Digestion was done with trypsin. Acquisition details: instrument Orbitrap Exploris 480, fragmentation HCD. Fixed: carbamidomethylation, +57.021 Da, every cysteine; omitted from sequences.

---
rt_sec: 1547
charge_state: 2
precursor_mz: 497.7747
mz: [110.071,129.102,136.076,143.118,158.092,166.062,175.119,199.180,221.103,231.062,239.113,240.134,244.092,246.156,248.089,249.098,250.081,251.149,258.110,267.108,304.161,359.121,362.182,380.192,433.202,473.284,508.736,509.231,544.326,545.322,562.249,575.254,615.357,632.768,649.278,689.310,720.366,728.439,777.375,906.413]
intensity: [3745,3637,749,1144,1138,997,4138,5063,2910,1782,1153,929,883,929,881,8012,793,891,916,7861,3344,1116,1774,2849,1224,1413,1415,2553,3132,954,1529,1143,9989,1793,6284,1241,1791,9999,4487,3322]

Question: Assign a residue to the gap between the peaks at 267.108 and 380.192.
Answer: Peak-to-peak difference 113.084; matches leucine or isoleucine (L/I), residue mass 113.084.

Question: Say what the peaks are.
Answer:
175.119 y(1) +R
473.284 y(5)
615.357 y(7) +AA
728.439 y(8) +L
267.108 b(2) +EH
380.192 b(3) +L
158.092 y(1)-NH3
249.098 b(2)-H2O
362.182 b(3)-H2O
239.113 a(2)
251.149 HL internal
110.071 immonium H

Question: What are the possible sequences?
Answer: EHLAAGAGIR
Estimated probability: 99%

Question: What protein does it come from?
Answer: Arginine biosynthesis bifunctional protein ArgJ (argJ, Q1LIN7), residues 66 to 75.

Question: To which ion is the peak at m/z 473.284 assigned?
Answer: The ion y(5) gives the peak at m/z 473.284; it corresponds to the last 5 residues (GAGIR), charge 1+.

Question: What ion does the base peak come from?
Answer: At m/z 728.439: y(8), corresponding to the last 8 residues (LAAGAGIR), charge 1+.

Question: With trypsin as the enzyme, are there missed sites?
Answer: The peptide contains none.